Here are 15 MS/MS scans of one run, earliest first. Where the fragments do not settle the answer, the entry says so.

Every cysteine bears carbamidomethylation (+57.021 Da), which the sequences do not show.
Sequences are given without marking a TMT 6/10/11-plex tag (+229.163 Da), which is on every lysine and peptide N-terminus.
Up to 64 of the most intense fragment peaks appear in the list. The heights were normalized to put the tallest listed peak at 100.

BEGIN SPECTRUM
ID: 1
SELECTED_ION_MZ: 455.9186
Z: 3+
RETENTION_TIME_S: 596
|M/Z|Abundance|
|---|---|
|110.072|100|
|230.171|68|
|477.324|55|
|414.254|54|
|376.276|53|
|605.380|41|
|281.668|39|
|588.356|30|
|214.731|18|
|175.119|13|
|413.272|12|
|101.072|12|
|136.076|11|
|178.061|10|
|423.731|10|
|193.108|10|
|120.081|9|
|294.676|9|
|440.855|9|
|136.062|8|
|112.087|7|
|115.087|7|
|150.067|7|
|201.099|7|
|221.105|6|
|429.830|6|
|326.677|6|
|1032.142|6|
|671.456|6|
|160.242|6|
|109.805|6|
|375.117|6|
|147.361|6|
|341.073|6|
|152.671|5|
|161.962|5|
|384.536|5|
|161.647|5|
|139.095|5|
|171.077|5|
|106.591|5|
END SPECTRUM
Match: no reliable match

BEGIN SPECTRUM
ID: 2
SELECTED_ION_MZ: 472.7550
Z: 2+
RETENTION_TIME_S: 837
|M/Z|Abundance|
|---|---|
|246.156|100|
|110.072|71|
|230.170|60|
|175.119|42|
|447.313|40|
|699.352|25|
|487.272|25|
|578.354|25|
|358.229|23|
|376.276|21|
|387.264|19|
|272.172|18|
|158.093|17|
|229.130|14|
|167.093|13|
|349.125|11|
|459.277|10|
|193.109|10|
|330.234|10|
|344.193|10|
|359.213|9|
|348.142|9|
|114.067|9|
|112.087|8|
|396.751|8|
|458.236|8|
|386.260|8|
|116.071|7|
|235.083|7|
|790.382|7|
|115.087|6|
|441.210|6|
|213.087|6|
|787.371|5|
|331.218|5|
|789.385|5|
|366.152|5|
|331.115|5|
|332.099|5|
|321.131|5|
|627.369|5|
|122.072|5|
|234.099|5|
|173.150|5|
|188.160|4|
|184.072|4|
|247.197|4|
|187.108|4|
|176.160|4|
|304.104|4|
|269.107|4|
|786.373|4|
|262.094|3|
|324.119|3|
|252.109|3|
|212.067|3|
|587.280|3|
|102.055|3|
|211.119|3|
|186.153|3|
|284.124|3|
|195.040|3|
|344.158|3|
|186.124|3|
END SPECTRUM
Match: unidentified

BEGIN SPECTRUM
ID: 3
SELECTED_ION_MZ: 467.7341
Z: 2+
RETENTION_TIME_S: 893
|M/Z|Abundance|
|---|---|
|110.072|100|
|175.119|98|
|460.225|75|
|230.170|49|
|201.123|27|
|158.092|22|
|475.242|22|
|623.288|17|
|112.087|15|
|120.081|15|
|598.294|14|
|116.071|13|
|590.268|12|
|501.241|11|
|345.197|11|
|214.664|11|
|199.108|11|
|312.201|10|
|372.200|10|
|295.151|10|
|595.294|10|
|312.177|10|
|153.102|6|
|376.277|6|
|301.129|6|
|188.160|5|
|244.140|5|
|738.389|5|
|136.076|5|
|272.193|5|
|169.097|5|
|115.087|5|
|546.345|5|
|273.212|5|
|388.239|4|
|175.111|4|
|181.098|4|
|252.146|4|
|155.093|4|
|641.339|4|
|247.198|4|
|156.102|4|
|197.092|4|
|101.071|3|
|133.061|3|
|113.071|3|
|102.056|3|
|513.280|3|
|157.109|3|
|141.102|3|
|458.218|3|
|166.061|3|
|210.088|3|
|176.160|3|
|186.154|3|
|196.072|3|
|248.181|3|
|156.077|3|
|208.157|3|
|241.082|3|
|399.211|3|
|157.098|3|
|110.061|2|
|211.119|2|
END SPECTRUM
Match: unidentified

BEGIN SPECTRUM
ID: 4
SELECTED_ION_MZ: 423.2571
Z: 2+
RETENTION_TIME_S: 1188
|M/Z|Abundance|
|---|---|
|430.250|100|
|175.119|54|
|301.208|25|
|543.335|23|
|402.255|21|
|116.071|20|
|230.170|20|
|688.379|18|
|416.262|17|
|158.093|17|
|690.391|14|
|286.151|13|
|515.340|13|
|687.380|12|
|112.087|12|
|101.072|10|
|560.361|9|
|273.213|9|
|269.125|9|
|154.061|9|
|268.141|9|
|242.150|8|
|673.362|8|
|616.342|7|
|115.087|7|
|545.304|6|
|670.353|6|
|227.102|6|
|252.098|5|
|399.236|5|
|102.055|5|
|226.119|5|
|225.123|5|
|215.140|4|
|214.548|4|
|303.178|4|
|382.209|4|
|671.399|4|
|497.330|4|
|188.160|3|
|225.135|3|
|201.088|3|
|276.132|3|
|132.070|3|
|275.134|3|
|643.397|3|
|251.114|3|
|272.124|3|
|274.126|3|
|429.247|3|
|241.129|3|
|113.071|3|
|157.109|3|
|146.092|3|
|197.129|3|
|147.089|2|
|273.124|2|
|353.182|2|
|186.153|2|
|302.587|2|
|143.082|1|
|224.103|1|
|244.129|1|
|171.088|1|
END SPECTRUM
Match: no confident match

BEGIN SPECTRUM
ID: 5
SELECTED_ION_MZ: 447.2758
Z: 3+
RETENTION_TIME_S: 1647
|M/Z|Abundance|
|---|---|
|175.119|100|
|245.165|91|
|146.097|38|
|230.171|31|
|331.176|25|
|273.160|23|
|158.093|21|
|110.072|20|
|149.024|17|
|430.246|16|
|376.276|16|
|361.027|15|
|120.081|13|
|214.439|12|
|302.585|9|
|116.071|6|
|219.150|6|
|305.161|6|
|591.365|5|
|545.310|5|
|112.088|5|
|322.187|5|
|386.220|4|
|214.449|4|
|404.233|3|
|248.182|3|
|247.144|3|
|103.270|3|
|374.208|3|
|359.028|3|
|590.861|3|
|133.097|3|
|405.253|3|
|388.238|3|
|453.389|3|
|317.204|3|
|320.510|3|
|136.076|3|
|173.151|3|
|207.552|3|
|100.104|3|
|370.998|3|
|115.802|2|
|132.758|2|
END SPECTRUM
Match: none found

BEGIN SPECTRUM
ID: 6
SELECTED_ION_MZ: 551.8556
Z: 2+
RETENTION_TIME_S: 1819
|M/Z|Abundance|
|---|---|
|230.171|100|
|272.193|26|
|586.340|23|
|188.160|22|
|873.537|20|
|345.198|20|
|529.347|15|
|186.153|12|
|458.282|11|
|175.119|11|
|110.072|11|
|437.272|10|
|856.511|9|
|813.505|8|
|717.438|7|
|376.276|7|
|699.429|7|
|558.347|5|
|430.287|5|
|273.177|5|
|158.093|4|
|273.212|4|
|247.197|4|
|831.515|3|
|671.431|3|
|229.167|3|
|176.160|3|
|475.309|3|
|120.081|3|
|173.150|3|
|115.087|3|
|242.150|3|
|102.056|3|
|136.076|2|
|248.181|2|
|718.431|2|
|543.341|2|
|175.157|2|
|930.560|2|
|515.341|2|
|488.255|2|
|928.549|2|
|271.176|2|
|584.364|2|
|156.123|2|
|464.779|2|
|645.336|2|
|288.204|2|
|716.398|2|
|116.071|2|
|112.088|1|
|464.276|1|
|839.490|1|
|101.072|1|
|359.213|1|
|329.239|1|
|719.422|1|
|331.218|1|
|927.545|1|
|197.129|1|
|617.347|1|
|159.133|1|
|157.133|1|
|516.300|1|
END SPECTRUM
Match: no peptide assigned

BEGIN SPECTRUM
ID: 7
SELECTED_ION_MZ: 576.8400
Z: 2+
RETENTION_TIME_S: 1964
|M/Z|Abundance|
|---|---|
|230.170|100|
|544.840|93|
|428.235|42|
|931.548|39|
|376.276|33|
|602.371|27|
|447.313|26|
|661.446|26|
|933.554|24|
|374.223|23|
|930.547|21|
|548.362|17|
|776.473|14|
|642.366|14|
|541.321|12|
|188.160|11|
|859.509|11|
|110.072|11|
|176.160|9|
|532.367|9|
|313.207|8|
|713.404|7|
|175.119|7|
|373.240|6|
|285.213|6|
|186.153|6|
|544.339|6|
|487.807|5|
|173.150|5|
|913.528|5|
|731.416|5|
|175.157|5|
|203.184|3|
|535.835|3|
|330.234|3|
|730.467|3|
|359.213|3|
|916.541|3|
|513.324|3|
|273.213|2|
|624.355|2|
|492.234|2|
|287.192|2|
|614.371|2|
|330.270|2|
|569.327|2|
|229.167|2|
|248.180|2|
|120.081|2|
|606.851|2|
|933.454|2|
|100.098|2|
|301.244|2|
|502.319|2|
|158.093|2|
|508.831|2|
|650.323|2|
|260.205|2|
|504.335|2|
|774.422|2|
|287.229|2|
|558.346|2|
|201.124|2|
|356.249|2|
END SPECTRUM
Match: no reliable match

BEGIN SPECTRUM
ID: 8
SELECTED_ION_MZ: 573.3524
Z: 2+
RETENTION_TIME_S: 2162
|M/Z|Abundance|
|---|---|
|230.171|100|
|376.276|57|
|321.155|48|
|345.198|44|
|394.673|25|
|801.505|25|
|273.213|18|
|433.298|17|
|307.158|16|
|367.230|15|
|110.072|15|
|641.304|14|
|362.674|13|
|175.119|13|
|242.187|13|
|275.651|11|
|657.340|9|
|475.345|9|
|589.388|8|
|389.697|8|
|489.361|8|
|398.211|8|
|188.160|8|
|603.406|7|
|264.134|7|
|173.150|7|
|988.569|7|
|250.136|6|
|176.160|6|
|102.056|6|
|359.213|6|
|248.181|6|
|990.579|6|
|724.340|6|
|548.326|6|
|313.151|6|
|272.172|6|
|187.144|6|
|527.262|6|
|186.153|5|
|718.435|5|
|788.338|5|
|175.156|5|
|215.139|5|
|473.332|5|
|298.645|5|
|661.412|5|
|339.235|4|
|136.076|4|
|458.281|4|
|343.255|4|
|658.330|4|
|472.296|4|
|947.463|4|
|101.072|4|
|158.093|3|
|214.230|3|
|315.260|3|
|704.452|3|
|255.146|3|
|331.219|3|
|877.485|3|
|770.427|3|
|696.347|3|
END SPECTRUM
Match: no confident match

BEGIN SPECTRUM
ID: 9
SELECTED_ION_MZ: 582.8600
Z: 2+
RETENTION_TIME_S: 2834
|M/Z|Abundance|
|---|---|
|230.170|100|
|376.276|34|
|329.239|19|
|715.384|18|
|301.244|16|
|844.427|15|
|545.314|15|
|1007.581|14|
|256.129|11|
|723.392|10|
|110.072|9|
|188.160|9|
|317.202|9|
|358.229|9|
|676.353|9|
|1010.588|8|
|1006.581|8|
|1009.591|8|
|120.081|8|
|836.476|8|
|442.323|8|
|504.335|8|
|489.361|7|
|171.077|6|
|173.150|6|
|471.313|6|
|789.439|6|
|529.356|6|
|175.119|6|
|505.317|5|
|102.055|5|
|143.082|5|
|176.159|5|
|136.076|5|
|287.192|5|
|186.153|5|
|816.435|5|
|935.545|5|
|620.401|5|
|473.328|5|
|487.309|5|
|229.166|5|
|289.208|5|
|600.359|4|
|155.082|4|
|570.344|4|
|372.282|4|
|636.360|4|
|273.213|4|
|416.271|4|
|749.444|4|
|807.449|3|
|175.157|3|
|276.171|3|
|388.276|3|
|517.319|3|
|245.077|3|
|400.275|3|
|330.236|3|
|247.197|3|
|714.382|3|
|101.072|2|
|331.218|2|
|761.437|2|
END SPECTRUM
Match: no reliable match

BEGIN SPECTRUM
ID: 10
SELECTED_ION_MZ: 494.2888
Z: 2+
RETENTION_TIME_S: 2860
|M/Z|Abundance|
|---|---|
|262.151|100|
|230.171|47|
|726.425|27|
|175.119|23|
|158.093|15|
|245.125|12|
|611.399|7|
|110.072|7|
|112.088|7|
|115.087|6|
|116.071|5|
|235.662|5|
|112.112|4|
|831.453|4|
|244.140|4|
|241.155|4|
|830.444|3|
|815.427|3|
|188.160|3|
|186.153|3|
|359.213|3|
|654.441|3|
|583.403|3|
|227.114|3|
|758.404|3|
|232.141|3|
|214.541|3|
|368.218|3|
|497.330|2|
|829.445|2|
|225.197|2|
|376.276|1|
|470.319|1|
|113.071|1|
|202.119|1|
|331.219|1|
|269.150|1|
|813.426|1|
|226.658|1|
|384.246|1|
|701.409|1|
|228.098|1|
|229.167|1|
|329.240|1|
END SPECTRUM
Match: not identified

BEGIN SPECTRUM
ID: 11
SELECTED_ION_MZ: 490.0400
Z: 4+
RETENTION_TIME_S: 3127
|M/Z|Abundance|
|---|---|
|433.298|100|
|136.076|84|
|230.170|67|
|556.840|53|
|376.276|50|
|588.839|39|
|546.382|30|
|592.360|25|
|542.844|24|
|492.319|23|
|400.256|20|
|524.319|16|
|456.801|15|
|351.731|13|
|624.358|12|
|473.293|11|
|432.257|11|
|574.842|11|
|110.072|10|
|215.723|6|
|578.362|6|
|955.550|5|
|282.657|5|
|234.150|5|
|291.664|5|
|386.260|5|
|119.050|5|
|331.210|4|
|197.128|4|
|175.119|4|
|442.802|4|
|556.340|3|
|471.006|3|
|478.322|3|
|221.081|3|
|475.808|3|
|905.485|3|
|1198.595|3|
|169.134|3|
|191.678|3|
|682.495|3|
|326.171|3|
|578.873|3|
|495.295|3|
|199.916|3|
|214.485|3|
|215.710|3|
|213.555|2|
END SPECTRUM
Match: no confident match

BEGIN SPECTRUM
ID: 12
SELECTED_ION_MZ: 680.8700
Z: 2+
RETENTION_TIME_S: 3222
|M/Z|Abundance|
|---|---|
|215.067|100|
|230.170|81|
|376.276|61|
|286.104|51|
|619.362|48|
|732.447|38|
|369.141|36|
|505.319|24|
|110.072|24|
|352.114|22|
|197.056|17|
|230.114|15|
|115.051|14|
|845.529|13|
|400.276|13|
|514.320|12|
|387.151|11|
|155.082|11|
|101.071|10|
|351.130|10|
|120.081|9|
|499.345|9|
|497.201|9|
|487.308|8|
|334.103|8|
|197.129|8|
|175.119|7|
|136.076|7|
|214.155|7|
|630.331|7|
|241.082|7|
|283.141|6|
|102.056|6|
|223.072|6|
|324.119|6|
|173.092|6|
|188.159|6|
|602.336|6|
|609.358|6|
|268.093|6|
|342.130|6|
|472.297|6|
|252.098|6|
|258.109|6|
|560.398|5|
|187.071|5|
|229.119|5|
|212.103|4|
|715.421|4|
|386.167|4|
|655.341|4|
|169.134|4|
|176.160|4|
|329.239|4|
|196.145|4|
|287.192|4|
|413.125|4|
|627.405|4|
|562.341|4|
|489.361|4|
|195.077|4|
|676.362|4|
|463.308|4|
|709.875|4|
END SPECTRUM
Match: unknown

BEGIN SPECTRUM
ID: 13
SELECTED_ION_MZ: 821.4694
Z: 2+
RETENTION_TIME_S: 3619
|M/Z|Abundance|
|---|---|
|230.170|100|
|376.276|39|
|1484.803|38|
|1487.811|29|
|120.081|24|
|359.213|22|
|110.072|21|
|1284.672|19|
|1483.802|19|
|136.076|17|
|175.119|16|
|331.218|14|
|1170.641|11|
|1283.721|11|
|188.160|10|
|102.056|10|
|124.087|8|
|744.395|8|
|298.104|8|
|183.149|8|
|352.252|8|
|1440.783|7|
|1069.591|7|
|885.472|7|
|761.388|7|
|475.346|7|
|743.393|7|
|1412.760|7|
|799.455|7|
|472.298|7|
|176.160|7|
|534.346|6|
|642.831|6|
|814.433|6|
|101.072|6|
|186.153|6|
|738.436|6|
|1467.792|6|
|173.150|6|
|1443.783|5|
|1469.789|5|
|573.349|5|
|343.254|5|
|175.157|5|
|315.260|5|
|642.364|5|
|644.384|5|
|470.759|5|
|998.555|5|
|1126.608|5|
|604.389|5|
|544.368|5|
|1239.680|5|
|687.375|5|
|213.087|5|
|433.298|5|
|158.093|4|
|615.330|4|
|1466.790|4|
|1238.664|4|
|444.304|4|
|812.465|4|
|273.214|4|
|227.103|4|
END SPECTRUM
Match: not identified

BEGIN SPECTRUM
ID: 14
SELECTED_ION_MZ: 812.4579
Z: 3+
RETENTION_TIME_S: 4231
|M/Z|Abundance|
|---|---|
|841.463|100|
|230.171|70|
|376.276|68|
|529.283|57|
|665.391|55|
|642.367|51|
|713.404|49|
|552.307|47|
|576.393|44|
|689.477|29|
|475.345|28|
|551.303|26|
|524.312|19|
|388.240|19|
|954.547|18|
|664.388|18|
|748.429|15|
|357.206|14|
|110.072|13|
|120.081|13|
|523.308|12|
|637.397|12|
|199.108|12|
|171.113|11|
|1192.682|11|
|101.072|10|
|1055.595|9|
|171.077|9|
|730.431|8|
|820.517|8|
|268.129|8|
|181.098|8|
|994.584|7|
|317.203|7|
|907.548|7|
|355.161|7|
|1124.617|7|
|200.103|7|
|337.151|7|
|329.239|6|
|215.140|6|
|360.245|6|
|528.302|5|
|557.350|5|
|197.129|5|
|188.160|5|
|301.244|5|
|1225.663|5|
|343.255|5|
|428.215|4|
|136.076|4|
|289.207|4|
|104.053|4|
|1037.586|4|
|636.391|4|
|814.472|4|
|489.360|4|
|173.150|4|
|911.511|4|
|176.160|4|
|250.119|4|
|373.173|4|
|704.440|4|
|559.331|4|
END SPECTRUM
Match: PSDIAQITSTPTSSMLTVK, 0.90
Elemental formula: C100[13C]8H185N23[15N]2O35S
Monoisotopic mass: 2434.3395 Da
Stretches of unproven order: P1-D3, S9-T10, P11-T12
Peak annotations:
841.46: b6
230.17: whole tag
376.28: y1
529.28: b3
642.37: b4
713.40: b5
576.39: y3
689.48: y4
475.35: y2
954.55: b7
199.11: internal-TP
171.11: internal-TP-CO
1192.68: y9
101.07: imm. Q
1055.60: b8
820.52: y5
181.10: internal-TP-H2O
994.58: y7
907.55: y6
1124.62: b9-H2O
200.10: internal-AQ
215.14: internal-IT
197.13: internal-IT-H2O
1225.66: b10-H2O
428.22: internal-DIAQ
104.05: imm. M
1037.59: b8-H2O
373.17: internal-PTSS

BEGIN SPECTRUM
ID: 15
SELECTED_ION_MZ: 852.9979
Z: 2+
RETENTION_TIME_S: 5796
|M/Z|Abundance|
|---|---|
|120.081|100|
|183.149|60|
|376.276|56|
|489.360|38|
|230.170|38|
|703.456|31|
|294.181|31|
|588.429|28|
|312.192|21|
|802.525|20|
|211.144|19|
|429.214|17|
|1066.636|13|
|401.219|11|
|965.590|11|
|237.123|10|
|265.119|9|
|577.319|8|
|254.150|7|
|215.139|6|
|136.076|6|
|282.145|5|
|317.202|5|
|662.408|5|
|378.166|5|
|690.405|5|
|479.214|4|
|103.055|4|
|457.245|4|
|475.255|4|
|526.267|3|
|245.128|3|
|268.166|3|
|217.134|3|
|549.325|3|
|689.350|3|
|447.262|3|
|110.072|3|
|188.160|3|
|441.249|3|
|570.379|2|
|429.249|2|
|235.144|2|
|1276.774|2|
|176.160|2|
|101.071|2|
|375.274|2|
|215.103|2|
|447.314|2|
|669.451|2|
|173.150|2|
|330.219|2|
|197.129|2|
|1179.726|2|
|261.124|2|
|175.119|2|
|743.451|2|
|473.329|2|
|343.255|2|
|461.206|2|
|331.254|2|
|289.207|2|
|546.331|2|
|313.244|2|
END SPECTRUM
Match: no peptide assigned

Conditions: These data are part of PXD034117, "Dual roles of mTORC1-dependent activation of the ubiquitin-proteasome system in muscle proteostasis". Material from Mus musculus was analysed. Sample conditions: material: skeletal muscle. Proteins were subjected to digestion with trypsin. The instrument in this experiment was Q Exactive HF.